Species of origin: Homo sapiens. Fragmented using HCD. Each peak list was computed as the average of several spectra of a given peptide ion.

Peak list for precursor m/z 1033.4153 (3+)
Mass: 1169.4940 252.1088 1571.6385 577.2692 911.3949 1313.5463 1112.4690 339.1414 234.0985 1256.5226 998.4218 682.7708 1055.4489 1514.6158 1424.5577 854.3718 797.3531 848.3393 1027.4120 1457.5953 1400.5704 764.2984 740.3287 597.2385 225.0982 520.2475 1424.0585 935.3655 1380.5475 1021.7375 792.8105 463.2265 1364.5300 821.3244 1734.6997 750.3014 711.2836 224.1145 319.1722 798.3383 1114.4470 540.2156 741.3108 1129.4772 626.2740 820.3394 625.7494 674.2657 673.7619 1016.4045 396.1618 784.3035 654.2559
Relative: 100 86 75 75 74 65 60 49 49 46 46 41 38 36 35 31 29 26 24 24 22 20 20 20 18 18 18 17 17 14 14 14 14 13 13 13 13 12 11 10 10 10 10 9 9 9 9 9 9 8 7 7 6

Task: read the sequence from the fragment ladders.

Precursor record: m/z 1033.4153 | charge 3+ | neutral mass 3097.224 Da.

With water plus a proton (19.018) as the starting point, the y ladder from the C-terminus reads:
y(n) 319.1722: +300.1544 = a gap, left open
y(n) 463.2265: +144.0543 = a mass that would fit G + S
y(n) 520.2475: +57.0210 = G
y(n) 577.2692: +57.0217 = G
y(n) 740.3287: +163.0595 = Y
y(n) 797.3531: +57.0244 = G
y(n) 854.3718: +57.0187 = G
y(n) 911.3949: +57.0231 = G
y(n) 998.4218: +87.0269 = S
y(n) 1055.4489: +57.0271 = G
y(n) 1112.4690: +57.0201 = G
y(n) 1169.4940: +57.0250 = G
y(n) 1256.5226: +87.0286 = S
y(n) 1313.5463: +57.0237 = G
y(n) 1400.5704: +87.0241 = S
y(n) 1457.5953: +57.0249 = G
y(n) 1514.6158: +57.0205 = G
y(n) 1571.6385: +57.0227 = G
y(n) 1734.6997: +163.0612 = Y
Gap between the last y ion and the whole peptide (MH+): 1363.53 = a gap, left open

Reading from the N-terminal end, the b series starts at a proton (1.007):
b(n) 252.1088: +251.1015 = a mass that would fit H + N
b(n) 339.1414: +87.0326 = S
b(n) 396.1618: +57.0204 = G
b(n) 540.2156: +144.0538 = a mass that would fit G + S
b(n) 597.2385: +57.0229 = G
b(n) 654.2559: +57.0174 = G
b(n) 711.2836: +57.0277 = G
b(n) 848.3393: +137.0557 = H
b(n) 935.3655: +87.0262 = S
b(n) 1364.5300: +429.1645 = a gap, left open

These steps get as far as <gap 251.1015>SG<gap 144.0538>GGGHS<gap 429.1645>YGGGSGSGGGSGGGYGG<gap 144.0543><gap 300.1544>, leaving the gaps open.

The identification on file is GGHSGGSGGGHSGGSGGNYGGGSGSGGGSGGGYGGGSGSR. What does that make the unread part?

The gap of 251.1015 is GGH, calculated 251.102.
The gap of 144.0538 is GS, calculated 144.053.
The gap of 429.1645 is GGSGGN, calculated 429.161.
The gap of 144.0543 is GS, calculated 144.053.
The gap of 300.1544 is GSR, calculated 300.155.
Calculated mass 3097.224 Da; observed 3097.224 Da.

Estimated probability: 0.99
Ions assigned:
- 224.11: a3
- 225.10: HS internal
- 234.10: b3-H2O
- 252.11: b3
- 319.17: y3
- 339.14: b4
- 396.16: b5
- 463.23: y5
- 520.25: y6
- 540.22: b7
- 577.27: y7
- 597.24: b8
- 625.75: b17²⁺
- 654.26: b9
- 673.76: b18-H2O²⁺
- 674.27: b18-H2O²⁺ 13C
- 682.77: b18²⁺
- 711.28: b10
- 740.33: y8
- 764.30: b19²⁺
- 784.30: b20-NH3²⁺
- 792.81: b20²⁺
- 797.35: y9
- 820.34: a11
- 821.32: b21²⁺
- 848.34: b11
- 854.37: y10
- 911.39: y11
- 935.37: b12
- 998.42: y12
- 1016.40: y26-H2O²⁺
- 1027.41: precursor-H2O³⁺
- 1055.45: y13
- 1112.47: y14
- 1169.49: y15
- 1256.52: y16
- 1313.55: y17
- 1364.53: b18
- 1380.55: y36²⁺
- 1400.57: y18
- 1424.06: y37²⁺
- 1424.56: y37²⁺ 13C
- 1457.60: y19
- 1514.62: y20
- 1571.64: y21
- 1734.70: y22